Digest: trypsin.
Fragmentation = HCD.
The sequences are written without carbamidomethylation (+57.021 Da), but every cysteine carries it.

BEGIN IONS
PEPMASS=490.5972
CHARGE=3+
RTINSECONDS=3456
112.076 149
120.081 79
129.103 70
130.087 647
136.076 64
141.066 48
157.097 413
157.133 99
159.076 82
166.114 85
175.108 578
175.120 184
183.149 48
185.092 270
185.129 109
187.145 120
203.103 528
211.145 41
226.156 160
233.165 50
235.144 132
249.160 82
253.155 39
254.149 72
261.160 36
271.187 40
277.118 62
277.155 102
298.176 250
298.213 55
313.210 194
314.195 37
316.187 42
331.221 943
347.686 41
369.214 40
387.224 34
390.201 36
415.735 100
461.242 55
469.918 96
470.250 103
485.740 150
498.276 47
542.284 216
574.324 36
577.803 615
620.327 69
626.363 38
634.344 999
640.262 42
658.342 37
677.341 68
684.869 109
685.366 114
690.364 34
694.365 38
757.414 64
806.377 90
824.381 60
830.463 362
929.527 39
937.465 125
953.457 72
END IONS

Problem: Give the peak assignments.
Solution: y1+ +R (175.120), y2+ +R (331.221), y2++ (166.114), y5+ +FTD (694.365), y5++ (347.686), y7++ +FE (485.740), y8++ +L (542.284), y9++ +A (577.803), y10++ +L (634.344), y11++ +T (684.869), b2+ +TT (203.103), b3+ +L (316.187), b4+ +A (387.224), y2-H2O+ (313.210), y2-NH3+ (314.195), y5-NH3+ (677.341), y6-NH3+ (806.377), y7-NH3+ (953.457), b2-H2O+ (185.092), b3-H2O+ (298.176), b4-H2O+ (369.214), a2+ (175.108), int. LA-CO (157.133), int. LA (185.129), int. LF-CO (233.165), int. LF (261.160), int. FE (277.118), int. LAL (298.213), int. LFE (390.201), int. ALFE (461.242), imm. F (120.081), y11++ isotope (685.366)

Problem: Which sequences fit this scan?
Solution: TTLALFEFTDRR, very high